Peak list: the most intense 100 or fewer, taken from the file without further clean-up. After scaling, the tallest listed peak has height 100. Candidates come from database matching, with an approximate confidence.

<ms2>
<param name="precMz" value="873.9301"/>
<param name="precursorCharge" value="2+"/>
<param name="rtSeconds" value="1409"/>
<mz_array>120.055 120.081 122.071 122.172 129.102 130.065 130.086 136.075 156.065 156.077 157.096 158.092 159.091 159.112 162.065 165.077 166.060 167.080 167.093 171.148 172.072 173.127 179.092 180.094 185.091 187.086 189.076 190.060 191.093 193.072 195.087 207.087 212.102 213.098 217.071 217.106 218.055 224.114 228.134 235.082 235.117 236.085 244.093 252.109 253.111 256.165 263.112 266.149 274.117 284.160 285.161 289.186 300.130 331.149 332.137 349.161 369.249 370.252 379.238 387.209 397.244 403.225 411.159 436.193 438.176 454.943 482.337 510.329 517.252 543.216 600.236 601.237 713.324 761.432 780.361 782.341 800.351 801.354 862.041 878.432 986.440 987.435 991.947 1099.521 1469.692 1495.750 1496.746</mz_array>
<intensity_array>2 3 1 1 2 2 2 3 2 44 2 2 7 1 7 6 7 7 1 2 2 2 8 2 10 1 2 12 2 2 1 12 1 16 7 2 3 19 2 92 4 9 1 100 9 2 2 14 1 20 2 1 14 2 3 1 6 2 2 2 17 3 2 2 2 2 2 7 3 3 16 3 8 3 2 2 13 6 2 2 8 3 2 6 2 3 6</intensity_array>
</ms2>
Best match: NHPSVIIWSLGNESGH
Confidence in the match: 99%
PTMs: none | Formula: C77H115N23O24 | Intensity explained: 77% | Neutral mass: 1745.846 Da
Ions assigned: y(1) (156.077); y(2) (213.098); y(3) (300.130); y(5) (543.216); y(6) (600.236); y(7) (713.324); y(8) (800.351); y(9) (986.440); y(10) (1099.521); y(14) (1495.750); b(2) (252.109); b(3) (349.161); b(4) (436.193); b(7) (761.432); y(2)-H2O (195.087); y(4)-H2O (411.159); y(8)-H2O (782.341); b(2)-NH3 (235.082); b(3)-H2O (331.149); b(3)-NH3 (332.137); b(5)-H2O (517.252); a(2) (224.114); int PS-CO (157.096); int PS-H2O (167.080); int GN (172.072); int PS (185.091); int HP (235.117); int NE (244.093); int PSV-H2O (266.149); int WS (274.117); int PSV (284.160); int PSVI (397.244); int PSVII (510.329); Imm-W (159.091); b(2)-NH3 13C (236.085); b(2) 13C (253.111); int PSV 13C (285.161); y(6) 13C (601.237); y(8) 13C (801.354); y(9) 13C (987.435)

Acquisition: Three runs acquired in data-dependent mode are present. Proteins were subjected to digestion with trypsin. The experiment used HCD for fragmentation.